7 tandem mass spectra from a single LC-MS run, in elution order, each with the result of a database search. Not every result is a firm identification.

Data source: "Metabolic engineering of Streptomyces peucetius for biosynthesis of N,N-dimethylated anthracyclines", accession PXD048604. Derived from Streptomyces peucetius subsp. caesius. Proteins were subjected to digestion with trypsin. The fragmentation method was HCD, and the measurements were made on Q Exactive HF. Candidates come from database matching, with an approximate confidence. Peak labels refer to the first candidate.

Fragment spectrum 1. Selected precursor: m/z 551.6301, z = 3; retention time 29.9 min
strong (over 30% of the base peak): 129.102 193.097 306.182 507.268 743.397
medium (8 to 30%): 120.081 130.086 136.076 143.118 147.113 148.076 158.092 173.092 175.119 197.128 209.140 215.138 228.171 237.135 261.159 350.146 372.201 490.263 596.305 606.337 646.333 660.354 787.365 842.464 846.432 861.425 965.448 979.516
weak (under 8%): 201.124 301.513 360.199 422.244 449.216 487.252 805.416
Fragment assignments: 175.119 y1; 360.199 y4; 507.268 y5; 606.337 y6; 743.397 y7; 372.201 y7++; 842.464 y8; 979.516 y9; 490.263 y9++; 596.305 y11++; 660.354 y12++; 158.092 y1-NH3; 193.097 a1; 306.182 a2; 209.140 internal HV-CO; 237.135 internal HV; 350.146 internal PDH; 449.216 internal PDHV; 120.081 immonium F; 136.076 immonium Y
Matches: {"(cam)-YIKPDHVHVFAGGR": 0.65}

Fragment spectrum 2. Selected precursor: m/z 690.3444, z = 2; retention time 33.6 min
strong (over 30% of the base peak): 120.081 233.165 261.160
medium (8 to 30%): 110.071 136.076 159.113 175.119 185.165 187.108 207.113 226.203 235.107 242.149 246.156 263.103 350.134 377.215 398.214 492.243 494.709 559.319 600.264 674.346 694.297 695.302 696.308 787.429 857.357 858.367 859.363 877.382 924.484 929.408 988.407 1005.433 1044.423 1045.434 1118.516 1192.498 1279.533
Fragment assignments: 398.214 y4; 600.264 y6; 877.382 y8; 1005.433 y9; 1118.516 y10; 261.160 b2; 696.308 y7-H2O; 859.363 y8-H2O; 988.407 y9-NH3; 494.709 y9-NH3++; 233.165 a2; 242.149 internal IQ; 110.071 immonium H; 120.081 immonium F; 136.076 immonium Y
Matches: {"LFIQYNSDGGHK selected as M+1": 0.90}
Elemental formula: C62H91N17O19
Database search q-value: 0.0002
Order taken from the database: L1-F2, Y5-N6, S7-D8, G9-K12

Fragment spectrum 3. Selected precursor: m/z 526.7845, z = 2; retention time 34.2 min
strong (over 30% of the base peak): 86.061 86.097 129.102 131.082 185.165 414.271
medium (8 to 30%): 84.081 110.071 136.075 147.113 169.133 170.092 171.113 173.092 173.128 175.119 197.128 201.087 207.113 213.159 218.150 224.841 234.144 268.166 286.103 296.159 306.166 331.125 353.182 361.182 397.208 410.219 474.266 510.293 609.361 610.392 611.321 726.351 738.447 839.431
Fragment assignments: 147.113 y1; 234.144 y2; 397.208 y3; 510.293 y4; 609.361 y5; 331.125 b3; 129.102 y1-H2O; 131.082 a1; 84.081 immonium K-NH3; 86.097 immonium L/I; 136.075 immonium Y
Matches: {"(cam)-TGDIVLYSK": 0.70}

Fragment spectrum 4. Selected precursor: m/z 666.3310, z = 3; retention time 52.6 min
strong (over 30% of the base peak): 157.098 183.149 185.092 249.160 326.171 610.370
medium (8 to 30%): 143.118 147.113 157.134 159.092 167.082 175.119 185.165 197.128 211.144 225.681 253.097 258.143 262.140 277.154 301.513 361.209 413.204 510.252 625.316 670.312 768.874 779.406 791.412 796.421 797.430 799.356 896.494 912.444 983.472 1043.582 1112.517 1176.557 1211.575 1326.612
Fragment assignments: 262.140 y2; 361.209 y3; 670.312 y6; 799.356 y7; 912.444 y8; 983.472 y9; 1112.517 y10; 1211.575 y11; 1326.612 y12; 768.874 y14++; 277.154 b2; 249.160 a2; 326.171 internal PLD; 413.204 internal SPLD; 510.252 internal PSPLD; 625.316 internal PLDVEA
Matches: {"YLPSPLDVEAIEGHDVKD": 0.90}
Elemental formula: C89H137N21O31
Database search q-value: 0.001
Order taken from the database: Y1-L2, P3-S4, P5-L6, G13-D15, K17-D18

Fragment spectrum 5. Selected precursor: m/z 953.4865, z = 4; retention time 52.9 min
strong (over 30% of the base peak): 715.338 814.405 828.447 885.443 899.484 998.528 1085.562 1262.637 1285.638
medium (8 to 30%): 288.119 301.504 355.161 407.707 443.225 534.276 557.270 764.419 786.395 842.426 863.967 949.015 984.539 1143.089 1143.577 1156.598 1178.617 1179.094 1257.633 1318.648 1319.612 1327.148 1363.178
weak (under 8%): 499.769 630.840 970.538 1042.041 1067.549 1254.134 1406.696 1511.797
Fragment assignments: 630.840 y11++; 764.419 y14++; 828.447 y16++; 863.967 y17++; 899.484 y18++; 949.015 y19++; 984.539 y20++; 1143.089 y23++; 1262.637 y26++; 557.270 b5; 715.338 b7; 814.405 b8; 407.707 b8++; 885.443 b9; 443.225 b9++; 998.528 b10; 499.769 b10++; 1085.562 b11; 1156.598 b12; 1285.638 b13; 1254.134 y26-NH3++; 1318.648 y27-NH3++; 1067.549 b11-H2O; 534.276 b11-H2O++; 970.538 a10; 288.119 internal SAE; 355.161 internal PAAD
Matches: {"DRAVDSAVALSAEPAADSDAVAAGAPGLPGREEVFATVR selected as M+2": 0.90}
Elemental formula: C162H262N48O58
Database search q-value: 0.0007
Order taken from the database: D1-D5, S6-A7, P14-A16, D17-D19, G24-A25, P26-L28, P29-R39

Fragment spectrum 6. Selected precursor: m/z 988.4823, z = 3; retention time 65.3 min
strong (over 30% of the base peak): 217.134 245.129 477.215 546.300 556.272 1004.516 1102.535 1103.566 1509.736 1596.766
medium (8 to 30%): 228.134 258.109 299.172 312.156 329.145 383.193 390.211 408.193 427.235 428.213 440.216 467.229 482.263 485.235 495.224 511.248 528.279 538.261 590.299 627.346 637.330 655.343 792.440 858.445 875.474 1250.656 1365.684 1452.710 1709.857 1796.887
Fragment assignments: none
Matches: no peptide assigned

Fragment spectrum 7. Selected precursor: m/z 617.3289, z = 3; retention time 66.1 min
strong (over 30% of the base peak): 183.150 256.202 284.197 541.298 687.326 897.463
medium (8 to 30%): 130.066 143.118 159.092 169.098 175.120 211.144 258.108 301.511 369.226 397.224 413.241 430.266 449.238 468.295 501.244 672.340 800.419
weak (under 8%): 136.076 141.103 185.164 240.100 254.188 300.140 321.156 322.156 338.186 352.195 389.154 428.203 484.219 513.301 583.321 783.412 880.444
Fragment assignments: 175.120 y1; 338.186 y2; 501.244 y3; 687.326 y4; 800.419 y5; 897.463 y6; 449.238 y6++; 284.197 b2; 413.241 b3; 541.298 b4; 672.340 b5; 321.156 y2-NH3; 484.219 y3-NH3; 880.444 y6-NH3; 143.118 a1; 256.202 a2; 513.301 a4; 141.103 internal PA-CO; 169.098 internal PA; 183.150 internal IP-CO; 211.144 internal IP; 240.100 internal EQ-H2O; 258.108 internal EQ; 300.140 internal MPA; 397.224 internal PLW; 136.076 immonium Y; 159.092 immonium W
Matches: {"(cam)-LLEQMPAIPLWYYR": 0.75}